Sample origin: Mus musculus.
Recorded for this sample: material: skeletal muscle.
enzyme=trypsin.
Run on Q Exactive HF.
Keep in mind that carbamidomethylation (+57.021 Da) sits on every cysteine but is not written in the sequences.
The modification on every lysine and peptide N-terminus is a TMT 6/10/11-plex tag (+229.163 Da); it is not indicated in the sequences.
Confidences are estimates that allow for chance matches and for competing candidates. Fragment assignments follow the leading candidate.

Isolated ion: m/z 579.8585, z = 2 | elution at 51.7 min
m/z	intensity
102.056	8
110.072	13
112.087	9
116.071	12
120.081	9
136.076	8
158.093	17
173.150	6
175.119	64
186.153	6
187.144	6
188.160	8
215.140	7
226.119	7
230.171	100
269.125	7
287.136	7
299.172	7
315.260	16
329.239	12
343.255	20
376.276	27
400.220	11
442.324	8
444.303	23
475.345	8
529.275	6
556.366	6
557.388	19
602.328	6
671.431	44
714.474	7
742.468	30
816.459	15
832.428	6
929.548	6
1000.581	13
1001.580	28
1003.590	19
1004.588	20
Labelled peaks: 175.119 [y1], 602.328 [y5], 816.459 [y7], 343.255 [b1], 444.303 [b2], 557.388 [b3], 671.431 [b4], 742.468 [b5], 158.093 [y1-NH3], 287.136 [y2-NH3], 400.220 [y3-NH3], 315.260 [a1], 714.474 [a5], 187.144 [int TI-CO], 215.140 [int TI], 299.172 [int INA], 102.056 [E immonium], 112.087 [R-NH3 immonium], 230.171 [tag ion]
Shortlist:
- LTINALER, probability 0.99
PTMs: only the fixed ones | Calculated monoisotopic mass: 1157.6971 Da | Bond coverage: 6 of 7 | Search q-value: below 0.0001 | From protein: Obscurin (Obscn, A2AAJ9) | Taxon: Mus musculus | Order taken from the database: L6-E7